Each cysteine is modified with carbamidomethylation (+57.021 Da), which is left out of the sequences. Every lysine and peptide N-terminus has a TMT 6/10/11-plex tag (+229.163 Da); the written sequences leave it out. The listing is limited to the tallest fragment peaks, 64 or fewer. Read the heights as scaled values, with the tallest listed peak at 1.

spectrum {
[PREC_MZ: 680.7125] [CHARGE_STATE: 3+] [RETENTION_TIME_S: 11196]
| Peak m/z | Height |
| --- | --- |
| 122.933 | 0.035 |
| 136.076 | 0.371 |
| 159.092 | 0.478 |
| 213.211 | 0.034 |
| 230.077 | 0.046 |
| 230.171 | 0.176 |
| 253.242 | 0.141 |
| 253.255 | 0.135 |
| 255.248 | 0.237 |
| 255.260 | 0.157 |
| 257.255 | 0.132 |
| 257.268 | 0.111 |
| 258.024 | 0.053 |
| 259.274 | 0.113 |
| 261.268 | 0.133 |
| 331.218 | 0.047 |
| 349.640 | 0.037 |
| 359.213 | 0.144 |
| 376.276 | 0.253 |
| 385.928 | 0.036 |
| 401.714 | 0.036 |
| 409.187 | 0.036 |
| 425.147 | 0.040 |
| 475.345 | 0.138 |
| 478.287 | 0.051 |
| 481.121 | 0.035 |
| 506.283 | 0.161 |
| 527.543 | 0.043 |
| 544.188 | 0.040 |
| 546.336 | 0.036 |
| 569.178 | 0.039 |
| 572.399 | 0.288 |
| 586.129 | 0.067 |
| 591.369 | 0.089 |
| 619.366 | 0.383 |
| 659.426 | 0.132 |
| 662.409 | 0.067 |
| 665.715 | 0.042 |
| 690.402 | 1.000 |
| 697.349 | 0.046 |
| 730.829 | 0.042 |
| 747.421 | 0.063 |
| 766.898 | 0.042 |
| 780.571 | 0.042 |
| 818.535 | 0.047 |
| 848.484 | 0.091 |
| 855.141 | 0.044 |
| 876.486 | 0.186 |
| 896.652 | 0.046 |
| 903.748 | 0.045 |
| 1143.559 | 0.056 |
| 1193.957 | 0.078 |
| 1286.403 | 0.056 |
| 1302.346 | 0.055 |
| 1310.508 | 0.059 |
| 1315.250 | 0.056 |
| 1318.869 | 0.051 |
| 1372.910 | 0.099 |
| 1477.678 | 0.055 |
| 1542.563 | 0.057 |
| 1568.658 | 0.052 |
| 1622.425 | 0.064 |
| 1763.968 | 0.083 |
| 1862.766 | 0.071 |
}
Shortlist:
  EFLAWLYNDSPVK, 65%
  EFIAWLYNDSPVK, 35%
Fragment ions, taking the likeliest candidate:
* 136.076 = Imm-Y
* 159.092 = Imm-W
* 230.077 = int ND
* 230.171 = tag ion
* 331.218 = a1
* 359.213 = b1
* 376.276 = y1
* 475.345 = y2
* 478.287 = a2
* 506.283 = b2
* 572.399 = y3
* 591.369 = a3
* 619.366 = b3
* 659.426 = y4
* 662.409 = a4
* 690.402 = b4
* 848.484 = a5
* 876.486 = b5

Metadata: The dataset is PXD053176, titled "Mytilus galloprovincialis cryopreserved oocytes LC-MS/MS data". The specimen is from Mytilus galloprovincialis. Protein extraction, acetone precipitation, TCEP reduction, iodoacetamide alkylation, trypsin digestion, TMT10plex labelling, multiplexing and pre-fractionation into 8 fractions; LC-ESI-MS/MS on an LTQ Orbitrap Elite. Conditions of this sample: material: oocytes; multiplexed conditions: seawater control, DMSO 1.5 M, ethylene glycol 1.5 M, each cryoprotectant with flash freezing or monitored slow freezing; fraction: 7. For digestion, trypsin was used. Analysis was carried out on LTQ Orbitrap Elite.